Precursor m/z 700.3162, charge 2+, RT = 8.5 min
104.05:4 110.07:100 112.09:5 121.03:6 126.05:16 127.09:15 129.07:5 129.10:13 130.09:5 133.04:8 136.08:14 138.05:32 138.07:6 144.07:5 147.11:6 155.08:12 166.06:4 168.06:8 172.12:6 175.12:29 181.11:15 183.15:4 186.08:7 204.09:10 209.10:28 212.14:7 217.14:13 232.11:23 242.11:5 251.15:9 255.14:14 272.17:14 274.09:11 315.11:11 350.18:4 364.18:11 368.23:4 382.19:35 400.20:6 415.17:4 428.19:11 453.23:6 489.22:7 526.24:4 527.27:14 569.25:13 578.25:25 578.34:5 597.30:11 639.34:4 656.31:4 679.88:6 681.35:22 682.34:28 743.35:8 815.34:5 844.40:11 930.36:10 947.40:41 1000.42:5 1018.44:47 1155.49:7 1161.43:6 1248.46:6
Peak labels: y1+ +R = 175.12 | y5+ = 527.27 | y6+ +E = 656.31 | y7+ +S = 743.35 | y8+ +T = 844.40 | y9+ +C = 947.40 | y10+ +A = 1018.44 | y11+ +H = 1155.49 | y11++ = 578.25 | b3+ +MLH = 382.19 | b4+ +A = 453.23 | y10-H2O+ = 1000.42 | y11-H2O++ = 569.25 | b3-H2O+ = 364.18 | a2+ = 217.14 | int HA-CO = 181.11 | int HA = 209.10 | int LH = 251.15 | Imm-M = 104.05 | Imm-H = 110.07 | Imm-R-NH3 = 112.09
Suggested sequence: MLHACTSEGSAHR
Confidence: 99%
Modified residues: none | Chemical formula: C55H90N20O19S2 | Intensity explained: 51% | Bond coverage: 8 of 12 | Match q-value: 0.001 | Protein match: Hepatocyte growth factor activator serine protease (HGFAC, Q04756) | Observed mass: 1398.618 Da

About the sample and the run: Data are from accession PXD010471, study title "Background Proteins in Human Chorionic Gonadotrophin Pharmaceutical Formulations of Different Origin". organism=Homo sapiens. Digestion enzyme: trypsin. The mass spectrometer used was Q Exactive, with HCD as the fragmentation method.